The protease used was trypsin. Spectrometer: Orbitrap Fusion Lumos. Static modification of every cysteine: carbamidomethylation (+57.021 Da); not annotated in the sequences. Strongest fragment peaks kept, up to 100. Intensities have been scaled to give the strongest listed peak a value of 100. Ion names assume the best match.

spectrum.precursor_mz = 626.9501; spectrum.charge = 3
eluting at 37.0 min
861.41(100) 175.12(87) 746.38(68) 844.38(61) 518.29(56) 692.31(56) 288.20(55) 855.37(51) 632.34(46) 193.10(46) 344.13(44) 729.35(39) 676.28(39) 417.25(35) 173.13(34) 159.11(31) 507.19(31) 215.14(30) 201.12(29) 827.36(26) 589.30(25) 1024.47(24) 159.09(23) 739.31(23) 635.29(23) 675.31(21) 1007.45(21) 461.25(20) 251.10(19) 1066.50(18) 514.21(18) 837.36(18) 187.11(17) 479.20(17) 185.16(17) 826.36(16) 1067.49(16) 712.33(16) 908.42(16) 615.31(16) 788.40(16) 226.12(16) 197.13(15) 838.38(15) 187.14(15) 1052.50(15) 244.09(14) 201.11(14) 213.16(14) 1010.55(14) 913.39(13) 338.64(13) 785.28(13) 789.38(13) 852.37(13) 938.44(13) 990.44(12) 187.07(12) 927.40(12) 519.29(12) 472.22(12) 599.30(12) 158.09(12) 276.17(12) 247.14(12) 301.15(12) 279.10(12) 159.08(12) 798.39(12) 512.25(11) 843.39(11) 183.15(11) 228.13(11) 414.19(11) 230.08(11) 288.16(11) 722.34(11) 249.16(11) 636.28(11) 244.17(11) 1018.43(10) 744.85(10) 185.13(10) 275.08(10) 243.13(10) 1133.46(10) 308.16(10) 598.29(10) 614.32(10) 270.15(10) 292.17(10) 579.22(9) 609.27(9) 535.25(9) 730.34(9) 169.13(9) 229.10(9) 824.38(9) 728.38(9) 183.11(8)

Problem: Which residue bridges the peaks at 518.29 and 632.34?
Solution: Measured gap 114.05 versus residue mass 114.04: a match to asparagine (N).

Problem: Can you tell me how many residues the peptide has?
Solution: Its length is 15 residues.

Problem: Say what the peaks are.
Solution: 175.12 y1 +R, 288.20 y2 +L, 417.25 y3 +E, 518.29 y4 +T, 632.34 y5 +N, 746.38 y6 +N, 861.41 y7 +D, 1024.47 y8 +Y, 692.31 b6, 855.37 b7 +Y, 1018.43 b8 +Y, 1133.46 b9 +D, 158.09 y1-NH3, 615.31 y5-NH3, 308.16 y5-NH3++, 728.38 y6-H2O, 729.35 y6-NH3, 843.39 y7-H2O, 844.38 y7-NH3, 1007.45 y8-NH3, 837.36 b7-H2O, 193.10 a2, 990.44 a8, 215.14 internal-EL-CO, 230.08 internal-DN, 243.13 internal-EL, 251.10 internal-DY-CO, 279.10 internal-DY, 292.17 internal-YK, 344.13 internal-PMD, 472.22 internal-KPMD, 507.19 internal-PMDY, 785.28 internal-PMDYYD

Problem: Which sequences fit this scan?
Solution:
1) GYKPMDYYDNNTELR: high